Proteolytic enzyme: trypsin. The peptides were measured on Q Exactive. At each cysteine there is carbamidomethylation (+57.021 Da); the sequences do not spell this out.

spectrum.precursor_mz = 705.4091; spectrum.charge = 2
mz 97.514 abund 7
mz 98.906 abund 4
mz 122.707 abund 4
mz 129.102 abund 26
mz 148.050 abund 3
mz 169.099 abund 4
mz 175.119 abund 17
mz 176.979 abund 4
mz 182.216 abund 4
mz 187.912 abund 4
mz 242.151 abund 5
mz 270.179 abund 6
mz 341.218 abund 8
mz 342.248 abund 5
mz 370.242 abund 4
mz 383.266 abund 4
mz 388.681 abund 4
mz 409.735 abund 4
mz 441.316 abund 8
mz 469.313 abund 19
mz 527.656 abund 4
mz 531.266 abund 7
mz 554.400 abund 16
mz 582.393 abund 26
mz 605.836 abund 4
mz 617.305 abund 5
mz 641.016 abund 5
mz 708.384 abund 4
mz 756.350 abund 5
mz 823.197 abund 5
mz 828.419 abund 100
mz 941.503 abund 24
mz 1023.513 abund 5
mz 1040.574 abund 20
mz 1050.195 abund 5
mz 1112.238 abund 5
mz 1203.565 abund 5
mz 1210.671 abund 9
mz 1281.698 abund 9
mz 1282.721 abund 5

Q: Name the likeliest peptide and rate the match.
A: KAGLVIPPEKSDR
Conf.: confident, 99%

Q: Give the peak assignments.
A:
828.42,y7
582.39,b6
941.50,y8
1040.57,y9
469.31,b5
175.12,y1
554.40,a6
1210.67,y11
1281.70,y12
341.22,internal AGLV
441.32,a5
270.18,internal GLV
342.25,a4
242.15,internal AGL
370.24,b4
605.84,y11^2
383.27,internal GLVI

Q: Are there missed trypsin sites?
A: Yes, 2; the enzyme did not cut after K1 and K10.